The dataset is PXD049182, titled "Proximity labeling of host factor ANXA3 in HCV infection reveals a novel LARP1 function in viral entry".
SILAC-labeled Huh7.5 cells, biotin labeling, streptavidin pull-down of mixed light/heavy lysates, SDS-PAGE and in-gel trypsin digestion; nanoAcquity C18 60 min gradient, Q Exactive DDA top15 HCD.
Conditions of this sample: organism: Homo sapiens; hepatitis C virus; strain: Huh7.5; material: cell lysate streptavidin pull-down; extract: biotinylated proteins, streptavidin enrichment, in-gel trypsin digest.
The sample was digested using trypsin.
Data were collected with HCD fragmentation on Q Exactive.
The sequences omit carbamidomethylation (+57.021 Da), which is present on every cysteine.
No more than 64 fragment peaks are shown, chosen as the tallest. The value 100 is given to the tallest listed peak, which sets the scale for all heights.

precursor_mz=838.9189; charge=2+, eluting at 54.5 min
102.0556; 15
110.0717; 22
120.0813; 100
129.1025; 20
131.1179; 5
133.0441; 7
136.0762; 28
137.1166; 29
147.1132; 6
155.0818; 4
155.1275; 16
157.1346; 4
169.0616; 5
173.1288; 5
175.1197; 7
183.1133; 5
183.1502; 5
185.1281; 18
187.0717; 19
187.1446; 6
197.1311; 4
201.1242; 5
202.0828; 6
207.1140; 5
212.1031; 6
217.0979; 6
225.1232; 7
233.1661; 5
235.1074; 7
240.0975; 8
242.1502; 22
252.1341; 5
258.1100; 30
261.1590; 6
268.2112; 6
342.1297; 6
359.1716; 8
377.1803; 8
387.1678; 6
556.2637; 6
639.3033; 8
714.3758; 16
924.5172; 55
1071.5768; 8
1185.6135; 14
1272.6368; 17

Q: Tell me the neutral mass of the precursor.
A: It comes to 1675.823 Da, via (m/z − 1.00728) × 2.

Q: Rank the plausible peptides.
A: EGAFSNFPISEETIK(+8.01)
Confidence: 99%

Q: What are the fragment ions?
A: 120.0813 [imm(F)], 924.5172 [y8], 258.1100 [b3], 137.1166 [y1-H2O], 187.0717 [b2], 1272.6368 [y11], 155.1275 [y1], 714.3758 [y6], 102.0556 [a1], 1185.6135 [y10], 240.0975 [b3-H2O], 359.1716 [internal-NFP], 1071.5768 [y9], 235.1074 [internal-FS], 268.2112 [y2], 217.0979 [internal-FS-H2O], 556.2637 [internal-PISEE], 387.1678 [b4-H2O], 202.0828 [internal-SN], 207.1140 [internal-FS-CO], 183.1133 [internal-IS-H2O], 173.1288 [internal-IS-CO], 201.1242 [internal-IS], 169.0616 [b2-H2O]